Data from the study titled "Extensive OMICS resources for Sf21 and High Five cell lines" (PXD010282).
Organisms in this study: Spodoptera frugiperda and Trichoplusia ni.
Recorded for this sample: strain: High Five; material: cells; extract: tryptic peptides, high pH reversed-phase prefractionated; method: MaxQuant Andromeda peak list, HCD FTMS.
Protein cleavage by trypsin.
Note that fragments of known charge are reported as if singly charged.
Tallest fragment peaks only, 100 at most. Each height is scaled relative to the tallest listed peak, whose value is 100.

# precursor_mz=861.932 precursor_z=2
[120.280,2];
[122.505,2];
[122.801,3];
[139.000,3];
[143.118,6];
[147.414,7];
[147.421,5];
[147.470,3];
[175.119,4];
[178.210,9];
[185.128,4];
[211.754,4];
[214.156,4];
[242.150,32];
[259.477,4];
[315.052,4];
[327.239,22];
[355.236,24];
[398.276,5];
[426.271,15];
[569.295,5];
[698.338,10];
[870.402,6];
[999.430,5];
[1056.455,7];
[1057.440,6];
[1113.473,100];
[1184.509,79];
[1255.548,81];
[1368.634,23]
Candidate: LAGILAAGGEGDEWHAR
Conf.: almost certain, 99%
Chemical formula: C75H115N23O24
Cleavages seen: 11 of 16
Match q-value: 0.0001
Observed mass: 1721.849 Da
Residues whose order the peaks leave open: L1-A2, E10-D12, W14-A16
What each peak is:
| m/z | ion |
|---|---|
| 1113.47 | y10 |
| 1255.55 | y12 |
| 1184.51 | y11 |
| 242.15 | b3 |
| 355.24 | b4 |
| 1368.63 | y13 |
| 327.24 | a4 |
| 698.34 | y5 |
| 1056.46 | y9 |
| 999.43 | y8 |
| 569.30 | y4 |
| 185.13 | b2 |
| 214.16 | a3 |
| 175.12 | y1 |